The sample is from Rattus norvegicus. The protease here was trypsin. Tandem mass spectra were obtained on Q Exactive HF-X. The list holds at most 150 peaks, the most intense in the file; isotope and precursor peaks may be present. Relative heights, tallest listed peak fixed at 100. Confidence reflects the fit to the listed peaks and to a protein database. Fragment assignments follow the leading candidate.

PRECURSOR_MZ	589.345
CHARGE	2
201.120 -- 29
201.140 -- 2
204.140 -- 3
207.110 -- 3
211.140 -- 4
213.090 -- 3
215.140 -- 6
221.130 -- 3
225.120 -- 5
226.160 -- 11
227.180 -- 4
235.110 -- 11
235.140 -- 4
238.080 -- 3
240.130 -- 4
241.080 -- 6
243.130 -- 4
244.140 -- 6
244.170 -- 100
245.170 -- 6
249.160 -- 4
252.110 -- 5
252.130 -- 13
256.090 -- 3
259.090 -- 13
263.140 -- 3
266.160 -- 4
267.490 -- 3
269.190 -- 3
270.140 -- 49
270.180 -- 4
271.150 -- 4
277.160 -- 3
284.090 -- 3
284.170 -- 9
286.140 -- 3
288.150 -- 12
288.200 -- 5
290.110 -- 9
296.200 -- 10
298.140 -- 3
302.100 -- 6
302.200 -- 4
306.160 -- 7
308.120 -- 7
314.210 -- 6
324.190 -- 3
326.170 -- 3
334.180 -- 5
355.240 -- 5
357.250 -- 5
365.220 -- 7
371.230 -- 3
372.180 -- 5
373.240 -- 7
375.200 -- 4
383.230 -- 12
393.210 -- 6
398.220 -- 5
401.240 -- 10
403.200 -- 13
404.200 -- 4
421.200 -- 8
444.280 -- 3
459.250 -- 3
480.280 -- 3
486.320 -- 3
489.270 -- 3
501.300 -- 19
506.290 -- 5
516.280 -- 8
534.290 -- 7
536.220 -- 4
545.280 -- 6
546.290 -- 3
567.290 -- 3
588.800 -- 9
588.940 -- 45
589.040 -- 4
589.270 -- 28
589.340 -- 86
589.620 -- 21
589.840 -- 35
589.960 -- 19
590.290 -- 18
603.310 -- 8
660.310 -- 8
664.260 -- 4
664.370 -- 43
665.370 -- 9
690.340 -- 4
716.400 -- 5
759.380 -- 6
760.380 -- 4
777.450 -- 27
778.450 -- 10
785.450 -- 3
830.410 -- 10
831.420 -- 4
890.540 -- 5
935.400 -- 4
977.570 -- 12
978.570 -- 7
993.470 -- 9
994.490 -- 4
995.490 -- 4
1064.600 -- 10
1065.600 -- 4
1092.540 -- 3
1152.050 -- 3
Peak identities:
m/z 201.12: b2
m/z 244.17: y2
m/z 270.14: b3-H2O
m/z 288.15: b3
m/z 314.21: internal SLL
m/z 357.25: y3
m/z 383.23: b4-H2O
m/z 401.24: b4
m/z 444.28: y4
m/z 480.28: y9-H2O(2+)
m/z 501.30: y5
m/z 664.37: y6
m/z 665.37: y6 isotope
m/z 716.40: b7-H2O
m/z 777.45: y7
m/z 778.45: y7 isotope
m/z 890.54: y8
m/z 977.57: y9
m/z 978.57: y9 isotope
m/z 1064.60: y10
m/z 1065.60: y10 isotope
Putative IDs:
  LSSLLYGSIPK: 99%
Modified residues: none
Backbone bonds with an ion: 9 of 10
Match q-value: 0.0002
Protein: Tricarboxylate transport protein, mitochondrial (Slc25a1, P32089)
Location: 87-97
Taxon: Rattus norvegicus
Neutral mass: 1176.675 Da
Specificity: one end was not made by the enzyme
Residues whose order the peaks leave open: P10-K11